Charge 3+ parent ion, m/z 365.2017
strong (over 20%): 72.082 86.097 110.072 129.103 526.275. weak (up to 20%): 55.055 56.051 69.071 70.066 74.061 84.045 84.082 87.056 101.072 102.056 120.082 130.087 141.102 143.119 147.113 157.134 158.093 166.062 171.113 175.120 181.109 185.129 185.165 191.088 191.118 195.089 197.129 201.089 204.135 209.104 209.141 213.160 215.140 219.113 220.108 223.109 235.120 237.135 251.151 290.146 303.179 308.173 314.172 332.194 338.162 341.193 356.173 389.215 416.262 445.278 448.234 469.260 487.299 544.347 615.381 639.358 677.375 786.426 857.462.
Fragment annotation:
imm(V) 72.082
imm(L/I) 86.097
imm(H) 110.072
imm(F) 120.082
y1-17 158.093
y1 175.120
int(HA-28) 181.109
int(AF-28) 191.118
int(HA) 209.104
a2 209.141
int(AF) 219.113
b2 237.135
int(LH) 251.151
y2 290.146
b3 308.173
int(HAF) 356.173
y3 389.215
int(HAFL) 469.260
y4 526.275
y5 639.358
y6 786.426
y7 857.462
Top hit: VHAFLHVDR
Certainty: near certain
Formula: C50H76N16O12
Monoisotopic mass: 1092.5829 Da
Mass error: +0.4 ppm
Share of listed intensity explained: 57%
Bond coverage: 7 of 8
From protein: Glutamyl-tRNA(Gln) amidotransferase subunit A (gatA1, A0ABY3YZT0)
Organism: Streptomyces rimosus
Residues the ladder does not order: V1-H2

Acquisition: The sample was obtained from Streptomyces rimosus subsp. rimosus. The sample: material: cells. The digest was prepared with trypsin. Data were collected on Q Exactive HF. Where isotope peaks gave a fragment's charge, it was converted to its singly charged m/z.